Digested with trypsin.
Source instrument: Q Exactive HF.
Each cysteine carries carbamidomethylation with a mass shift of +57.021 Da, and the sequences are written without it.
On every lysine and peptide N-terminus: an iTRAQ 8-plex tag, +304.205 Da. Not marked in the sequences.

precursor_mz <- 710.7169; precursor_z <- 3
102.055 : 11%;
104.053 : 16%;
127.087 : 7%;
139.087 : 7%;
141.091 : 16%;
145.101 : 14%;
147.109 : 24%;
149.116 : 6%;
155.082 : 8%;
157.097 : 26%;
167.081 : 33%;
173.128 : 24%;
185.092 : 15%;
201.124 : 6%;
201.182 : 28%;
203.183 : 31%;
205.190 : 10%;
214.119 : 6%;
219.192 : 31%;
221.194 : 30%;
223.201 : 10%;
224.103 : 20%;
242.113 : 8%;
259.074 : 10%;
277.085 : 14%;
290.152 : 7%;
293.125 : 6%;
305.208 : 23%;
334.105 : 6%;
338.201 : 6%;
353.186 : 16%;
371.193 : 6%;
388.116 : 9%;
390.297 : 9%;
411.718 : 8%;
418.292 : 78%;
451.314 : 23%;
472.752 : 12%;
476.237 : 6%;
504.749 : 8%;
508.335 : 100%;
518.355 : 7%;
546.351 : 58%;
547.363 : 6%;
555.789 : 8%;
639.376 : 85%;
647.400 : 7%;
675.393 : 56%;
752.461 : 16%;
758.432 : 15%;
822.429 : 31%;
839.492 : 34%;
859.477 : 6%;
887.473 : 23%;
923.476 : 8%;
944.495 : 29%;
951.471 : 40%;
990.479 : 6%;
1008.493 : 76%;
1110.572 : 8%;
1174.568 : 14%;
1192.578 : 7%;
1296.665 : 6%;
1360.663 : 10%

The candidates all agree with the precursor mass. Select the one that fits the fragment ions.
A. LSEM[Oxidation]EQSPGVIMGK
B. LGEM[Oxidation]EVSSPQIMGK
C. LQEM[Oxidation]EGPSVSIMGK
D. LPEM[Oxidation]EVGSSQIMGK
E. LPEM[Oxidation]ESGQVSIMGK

C, which is LQEM[Oxidation]EGPSVSIMGK. The matched b and y ions number 5 for A, 5 for B, 12 for C, 5 for D and 7 for E.

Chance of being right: 99%
Fragment annotation: 451.314 [y1] | 508.335 [y2] | 639.376 [y3] | 752.461 [y4] | 839.492 [y5] | 418.292 [b1] | 546.351 [b2] | 675.393 [b3] | 822.429 [b4] | 951.471 [b5] | 1008.493 [b6] | 1192.578 [b8] | 758.432 [b4-CH4SO] | 887.473 [b5-CH4SO] | 944.495 [b6-CH4SO] | 990.479 [b6-H2O] | 1174.568 [b8-H2O] | 1360.663 [b10-H2O] | 390.297 [a1] | 518.355 [a2] | 647.400 [a3] | 923.476 [a5] | 127.087 [int. GP-CO] | 155.082 [int. GP] | 157.097 [int. PS-CO] | 167.081 [int. PS-H2O] | 173.128 [int. SI-CO] | 185.092 [int. PS] | 201.124 [int. SI] | 224.103 [int. GPS-H2O] | 242.113 [int. GPS] | 259.074 [int. EM[Oxidation]-H2O] | 277.085 [int. EM[Oxidation]] | 334.105 [int. M[Oxidation]EG] | 371.193 [int. PSVS] | 102.055 [E immonium] | 104.053 [M immonium]